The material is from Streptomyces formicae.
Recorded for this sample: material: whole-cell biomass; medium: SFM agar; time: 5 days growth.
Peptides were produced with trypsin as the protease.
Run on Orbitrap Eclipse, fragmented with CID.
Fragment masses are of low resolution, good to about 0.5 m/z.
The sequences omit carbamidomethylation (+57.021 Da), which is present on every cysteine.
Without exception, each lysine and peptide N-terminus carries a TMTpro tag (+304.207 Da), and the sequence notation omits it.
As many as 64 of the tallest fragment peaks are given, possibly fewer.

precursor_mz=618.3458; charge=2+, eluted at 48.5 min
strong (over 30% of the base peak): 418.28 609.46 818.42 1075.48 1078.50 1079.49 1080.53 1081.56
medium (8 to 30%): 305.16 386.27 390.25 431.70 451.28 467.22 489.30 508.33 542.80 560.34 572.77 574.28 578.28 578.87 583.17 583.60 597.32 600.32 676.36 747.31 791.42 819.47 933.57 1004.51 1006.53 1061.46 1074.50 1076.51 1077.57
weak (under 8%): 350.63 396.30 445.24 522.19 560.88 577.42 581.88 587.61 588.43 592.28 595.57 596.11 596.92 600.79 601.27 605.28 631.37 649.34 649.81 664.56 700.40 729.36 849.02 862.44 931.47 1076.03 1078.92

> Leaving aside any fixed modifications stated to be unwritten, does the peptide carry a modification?
No, none to report.

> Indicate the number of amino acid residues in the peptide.
10 residues long.

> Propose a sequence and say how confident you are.
IAAACAAAGR
Confidence in the match: 99%
Not ruled out: none close

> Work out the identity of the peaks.
  390.25 a_1
  418.28 b_1
  445.24 y_5
  489.30 b_2
  560.34 b_3
  605.28 y_6
  609.46 prec-18(2+)
  631.37 b_4
  676.36 y_7
  729.36 y_8-18
  747.31 y_8
  791.42 b_5
  818.42 y_9
  819.47 y_9 iso1
  862.44 b_6
  933.57 b_7
  1004.51 b_8
  1061.46 b_9

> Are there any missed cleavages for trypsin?
No missed cleavages.

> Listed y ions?
y5, y6, y7, y8 and y9.